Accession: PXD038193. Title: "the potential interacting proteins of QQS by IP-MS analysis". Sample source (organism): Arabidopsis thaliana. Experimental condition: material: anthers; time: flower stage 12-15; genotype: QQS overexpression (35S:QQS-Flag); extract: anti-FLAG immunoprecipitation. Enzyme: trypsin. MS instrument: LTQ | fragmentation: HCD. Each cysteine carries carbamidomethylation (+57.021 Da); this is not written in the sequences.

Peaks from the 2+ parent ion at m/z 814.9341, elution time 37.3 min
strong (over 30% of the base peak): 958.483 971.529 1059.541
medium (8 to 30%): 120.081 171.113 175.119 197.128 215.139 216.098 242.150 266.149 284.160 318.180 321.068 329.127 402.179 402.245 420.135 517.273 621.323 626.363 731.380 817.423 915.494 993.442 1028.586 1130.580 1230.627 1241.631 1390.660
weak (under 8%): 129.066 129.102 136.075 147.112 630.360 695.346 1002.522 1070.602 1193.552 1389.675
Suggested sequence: IGLSQAGSVGEIDINR [99%]
Modifications: none | Mass error: +0.4 ppm | Matched intensity: 25% | Neutral mass: 1627.854 Da | Order taken from the database: I1-G2, L3-Q5, V9-E11, I14-N15
Annotated peaks:
ion	m/z
b2	171.113
y1	175.119
int AGS	216.098
y3	402.245
y4	517.273
y5	630.360
y8	915.494
y9	1002.522
y10	1059.541
y11	1130.580